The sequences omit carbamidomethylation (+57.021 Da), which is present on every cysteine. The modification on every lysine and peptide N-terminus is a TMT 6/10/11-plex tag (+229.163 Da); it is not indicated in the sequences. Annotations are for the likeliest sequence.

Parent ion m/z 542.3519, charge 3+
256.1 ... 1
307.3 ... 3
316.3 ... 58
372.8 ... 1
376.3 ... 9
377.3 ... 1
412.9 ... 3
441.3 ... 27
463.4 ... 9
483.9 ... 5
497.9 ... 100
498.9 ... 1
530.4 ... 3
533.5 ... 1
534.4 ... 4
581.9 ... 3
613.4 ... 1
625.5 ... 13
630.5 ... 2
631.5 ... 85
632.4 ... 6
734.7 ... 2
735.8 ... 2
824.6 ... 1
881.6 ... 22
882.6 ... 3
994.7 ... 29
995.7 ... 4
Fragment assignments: b8++ (497.9), y4+ (631.5), y4++ (316.3), b8+ (994.7), b7++ (441.3), b7+ (881.6), b11++ (625.5), y2+ (463.4), y1+ (376.3), y4+ iso1 (632.4), b8+ iso1 (995.7), y3+ (534.4), b6++ (412.9), b7+ iso1 (882.6), b10++ (581.9), b6+ (824.6), y1+ iso1 (377.3)
Assignment: LLPTVAGIPASK
How sure: 0.99
Modifications: only the fixed ones
Calculated monoisotopic mass: 1624.0329 Da
Order not shown by the fragments: L1-A6

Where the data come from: Derived from Homo sapiens. Sample conditions: run type: fraction series; strain: Jurkat; material: cells; health: T-cell acute lymphoblastic leukemia cell line; time: 4 hours; tmt channels: vehicle (DMSO) x3, ALV1 1 µM, ALV2 1 µM; fraction: 16. The protease used was trypsin. MS instrument: Orbitrap Fusion Lumos | fragmentation: CID. Fragment tolerance: 0.5 m/z.